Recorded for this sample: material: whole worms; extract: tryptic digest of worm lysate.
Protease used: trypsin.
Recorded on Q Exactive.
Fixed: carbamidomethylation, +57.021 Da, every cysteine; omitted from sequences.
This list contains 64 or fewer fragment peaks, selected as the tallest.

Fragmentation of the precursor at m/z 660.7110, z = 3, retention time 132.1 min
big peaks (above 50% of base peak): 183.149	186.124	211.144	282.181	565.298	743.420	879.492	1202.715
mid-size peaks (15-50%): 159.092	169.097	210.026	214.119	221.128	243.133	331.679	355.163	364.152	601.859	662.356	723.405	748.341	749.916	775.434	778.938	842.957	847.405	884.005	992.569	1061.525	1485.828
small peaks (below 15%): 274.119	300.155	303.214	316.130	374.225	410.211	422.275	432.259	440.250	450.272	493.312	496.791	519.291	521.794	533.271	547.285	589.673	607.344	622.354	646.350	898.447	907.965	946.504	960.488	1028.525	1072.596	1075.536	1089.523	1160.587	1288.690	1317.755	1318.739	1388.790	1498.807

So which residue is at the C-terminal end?
Lysine (K).

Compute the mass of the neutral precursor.
1979.111 Da, where the mass equals 3 times (m/z − 1.00728).

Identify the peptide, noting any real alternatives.
  NVPLAPADPILGVTEAFKK, almost certain

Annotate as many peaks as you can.
169.097 is internal AP | 183.149 is internal PL-CO | 186.124 is a2 | 211.144 is internal PL | 214.119 is b2 | 282.181 is internal PLA | 355.163 is internal APAD | 422.275 is y3 | 440.250 is y8++ | 450.272 is internal PLAPA | 493.312 is y4 | 496.791 is y9++ | 565.298 is internal PLAPAD | 589.673 is y17+++ | 601.859 is y11++ | 607.344 is internal PADPIL | 622.354 is y5 | 646.350 is b7-NH3 | 723.405 is y6 | 743.420 is y14++ | 778.938 is y15++ | 879.492 is y8 | 884.005 is y17++ | 992.569 is y9 | 1202.715 is y11 | 1317.755 is y12 | 1388.790 is y13 | 1485.828 is y14